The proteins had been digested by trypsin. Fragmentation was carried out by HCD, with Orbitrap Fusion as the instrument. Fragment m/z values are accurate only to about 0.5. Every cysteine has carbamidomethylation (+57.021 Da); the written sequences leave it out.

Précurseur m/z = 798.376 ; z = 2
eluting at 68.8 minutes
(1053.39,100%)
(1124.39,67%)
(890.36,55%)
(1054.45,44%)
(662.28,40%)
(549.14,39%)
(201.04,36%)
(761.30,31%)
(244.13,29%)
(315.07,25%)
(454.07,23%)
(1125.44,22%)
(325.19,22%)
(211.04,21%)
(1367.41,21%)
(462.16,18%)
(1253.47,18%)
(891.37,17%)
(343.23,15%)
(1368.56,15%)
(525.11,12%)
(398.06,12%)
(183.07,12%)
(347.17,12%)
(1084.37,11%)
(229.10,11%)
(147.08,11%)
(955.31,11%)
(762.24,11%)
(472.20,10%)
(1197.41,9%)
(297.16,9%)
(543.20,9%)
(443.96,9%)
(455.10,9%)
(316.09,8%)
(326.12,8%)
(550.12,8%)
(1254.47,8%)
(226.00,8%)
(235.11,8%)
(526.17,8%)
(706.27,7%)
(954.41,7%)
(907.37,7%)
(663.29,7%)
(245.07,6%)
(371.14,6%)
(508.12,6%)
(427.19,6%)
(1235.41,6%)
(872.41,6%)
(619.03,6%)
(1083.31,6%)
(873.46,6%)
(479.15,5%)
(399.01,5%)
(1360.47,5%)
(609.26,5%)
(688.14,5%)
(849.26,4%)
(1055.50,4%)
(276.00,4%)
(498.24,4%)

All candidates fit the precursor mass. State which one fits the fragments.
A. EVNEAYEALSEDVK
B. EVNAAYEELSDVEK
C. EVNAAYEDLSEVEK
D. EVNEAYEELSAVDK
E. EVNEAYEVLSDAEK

Selected: E, EVNEAYEVLSDAEK. Matched b and y ions: 13 for A, 6 for B, 6 for C, 13 for D and 17 for E.

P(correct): 99%
Peak assignments: y1 = 147.08, y2 = 276.00, y3 = 347.17, y4 = 462.16, y5 = 549.14, y6 = 662.28, y7 = 761.30, y8 = 890.36, y9 = 1053.39, y10 = 1124.39, y11 = 1253.47, y12 = 1367.41, b2 = 229.10, b3 = 343.23, b4 = 472.20, b5 = 543.20, b6 = 706.27, y8-H2O = 872.41, y11-H2O = 1235.41, b2-H2O = 211.04, b3-H2O = 325.19, b4-H2O = 454.07, b5-H2O = 525.11, b6-H2O = 688.14, a2 = 201.04, a3 = 315.07, y5 isotope = 550.12, y6 isotope = 663.29, y7 isotope = 762.24, y8 isotope = 891.37, y9 isotope = 1054.45, y10 isotope = 1125.44, y11 isotope = 1254.47, y12 isotope = 1368.56